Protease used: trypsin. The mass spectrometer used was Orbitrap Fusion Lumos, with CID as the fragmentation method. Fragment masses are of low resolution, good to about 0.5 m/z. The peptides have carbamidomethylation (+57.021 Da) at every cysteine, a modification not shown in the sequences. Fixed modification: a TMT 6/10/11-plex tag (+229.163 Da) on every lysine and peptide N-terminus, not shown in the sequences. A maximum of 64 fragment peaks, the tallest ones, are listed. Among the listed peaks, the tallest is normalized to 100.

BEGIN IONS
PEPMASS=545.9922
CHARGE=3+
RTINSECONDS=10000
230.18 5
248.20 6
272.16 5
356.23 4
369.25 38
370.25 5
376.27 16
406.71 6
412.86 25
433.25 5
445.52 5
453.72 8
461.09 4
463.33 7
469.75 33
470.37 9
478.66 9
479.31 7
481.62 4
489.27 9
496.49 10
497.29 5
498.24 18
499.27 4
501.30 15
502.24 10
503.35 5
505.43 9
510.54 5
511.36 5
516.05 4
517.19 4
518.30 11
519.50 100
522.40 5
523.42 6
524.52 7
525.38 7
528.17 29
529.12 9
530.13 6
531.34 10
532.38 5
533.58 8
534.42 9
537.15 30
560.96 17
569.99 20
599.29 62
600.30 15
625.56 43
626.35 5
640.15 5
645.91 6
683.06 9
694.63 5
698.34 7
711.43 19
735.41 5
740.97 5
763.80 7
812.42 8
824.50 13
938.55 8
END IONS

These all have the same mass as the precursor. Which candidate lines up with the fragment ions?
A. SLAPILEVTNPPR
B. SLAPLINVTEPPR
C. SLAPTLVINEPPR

Option B, SLAPLINVTEPPR. Matched fragment ions of the b and y series: 10 for A, 13 for B and 9 for C.

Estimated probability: 0.99
Explained peaks: 272.16 is y(2); 369.25 is y(3); 370.25 is y(3) iso1; 406.71 is y(7)++; 412.86 is b(6)++; 463.33 is y(8)++; 469.75 is b(7)++; 498.24 is y(4); 499.27 is y(4) iso1; 501.30 is b(3); 519.50 is b(8)++; 560.96 is b(9)-H2O++; 569.99 is b(9)++; 599.29 is y(5); 600.30 is y(5) iso1; 625.56 is b(10)-H2O++; 683.06 is b(11)++; 698.34 is y(6); 711.43 is b(5); 812.42 is y(7); 824.50 is b(6); 938.55 is b(7)